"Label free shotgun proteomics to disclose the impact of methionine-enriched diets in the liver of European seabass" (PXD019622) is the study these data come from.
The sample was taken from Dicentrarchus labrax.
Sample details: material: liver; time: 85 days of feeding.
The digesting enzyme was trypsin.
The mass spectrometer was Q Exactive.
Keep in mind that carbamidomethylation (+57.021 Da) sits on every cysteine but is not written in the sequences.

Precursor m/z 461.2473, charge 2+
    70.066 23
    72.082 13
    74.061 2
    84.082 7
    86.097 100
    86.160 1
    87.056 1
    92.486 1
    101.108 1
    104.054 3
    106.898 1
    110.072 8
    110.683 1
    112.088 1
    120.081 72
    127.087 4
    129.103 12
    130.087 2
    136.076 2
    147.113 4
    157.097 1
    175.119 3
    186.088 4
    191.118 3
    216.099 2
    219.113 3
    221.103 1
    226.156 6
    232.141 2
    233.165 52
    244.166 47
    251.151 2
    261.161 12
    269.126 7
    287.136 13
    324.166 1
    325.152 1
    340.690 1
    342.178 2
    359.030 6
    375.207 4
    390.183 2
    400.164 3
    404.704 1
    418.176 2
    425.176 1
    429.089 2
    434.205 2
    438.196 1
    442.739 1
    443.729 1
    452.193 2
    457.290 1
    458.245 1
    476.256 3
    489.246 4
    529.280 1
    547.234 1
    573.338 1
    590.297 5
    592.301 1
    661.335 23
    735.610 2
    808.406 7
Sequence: LFANTMPK
Chance of being right: 99%
Formula: C42H68N10O11S
Monoisotopic mass: 920.4790 Da
Precursor error: +1.2 ppm
Intensity explained: 83%
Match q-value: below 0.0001
Source protein: Dimethylglycine dehydrogenase, mitochondrial (dmgdh, A0A8C4DC00)
Location: 559-566
What each peak is:
86.097	immonium L/I
120.081	immonium F
233.165	a2
244.166	y2
661.335	y6
70.066	immonium P
287.136	y5-NH3²⁺
129.103	y1-H2O
261.161	b2
808.406	y7
84.082	immonium K-NH3
226.156	y2-H2O
590.297	y5
147.113	y1
186.088	int. AN
375.207	y3
219.113	int. FA
104.054	immonium M
191.118	int. FA-CO
476.256	y4
434.205	int. FANT
74.061	immonium T
130.087	y1-NH3
216.099	int. NT
418.176	int. ANTM
87.056	immonium N
529.280	b5-H2O
404.704	y7²⁺
458.245	y4-H2O
101.108	immonium K